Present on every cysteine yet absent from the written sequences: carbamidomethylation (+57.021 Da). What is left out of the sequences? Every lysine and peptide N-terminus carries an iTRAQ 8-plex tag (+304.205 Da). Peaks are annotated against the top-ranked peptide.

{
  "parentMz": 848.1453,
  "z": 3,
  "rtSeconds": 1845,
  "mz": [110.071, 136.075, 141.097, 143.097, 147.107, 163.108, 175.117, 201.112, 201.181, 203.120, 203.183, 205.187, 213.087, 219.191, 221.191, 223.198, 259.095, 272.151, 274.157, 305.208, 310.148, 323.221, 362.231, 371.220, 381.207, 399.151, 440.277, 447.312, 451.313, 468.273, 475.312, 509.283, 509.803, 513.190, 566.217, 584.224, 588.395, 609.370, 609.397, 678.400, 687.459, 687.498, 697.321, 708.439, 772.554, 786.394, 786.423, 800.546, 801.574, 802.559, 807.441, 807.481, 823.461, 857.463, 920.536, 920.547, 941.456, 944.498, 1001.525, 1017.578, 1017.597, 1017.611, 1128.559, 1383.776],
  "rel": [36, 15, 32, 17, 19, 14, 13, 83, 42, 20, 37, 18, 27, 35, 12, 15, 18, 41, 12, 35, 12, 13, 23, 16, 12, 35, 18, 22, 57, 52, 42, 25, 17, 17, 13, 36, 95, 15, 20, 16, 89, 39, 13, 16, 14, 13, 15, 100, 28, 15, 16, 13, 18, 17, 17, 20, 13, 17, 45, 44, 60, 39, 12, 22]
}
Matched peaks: y1 +K at 451.313 | y3 +AS at 609.397 | y4 +V at 708.439 | y5 +D at 823.461 | y6 +P at 920.536 | y7 +P at 1017.597 | y7^2+ at 509.283 | b1 +G at 362.231 | b2 +L at 475.312 | b3 +L at 588.395 | b4 +V at 687.459 | b5 +L at 800.546 | b11 at 1383.776 | y13-NH3^2+ at 786.394 | a2 at 447.312 | a5 at 772.554 | int. PGEDN at 513.190 | int. PGEDNA at 584.224 | whole tag at 305.208
Likeliest peptide: GLLVLPGEDNAAAPPDVASK
Assignment confidence: high
PTMs: only the fixed ones; Elemental formula: C99[13C]14H188N28[15N]2O35; Calculated monoisotopic mass: 2541.4264 Da; Error: -4.8 ppm; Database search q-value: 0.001; Measured neutral mass: 2541.414 Da; Order not shown by the fragments: P6-A11, A18-S19

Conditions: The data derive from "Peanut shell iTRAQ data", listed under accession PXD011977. Organism(s): Arachis hypogaea. Sample conditions: run type: fraction series; material: shell; extract: high-pH reversed-phase peptide fraction; itraq channels: mixed treatment conditions. Enzyme: trypsin. Note that the instrument was TripleTOF 5600.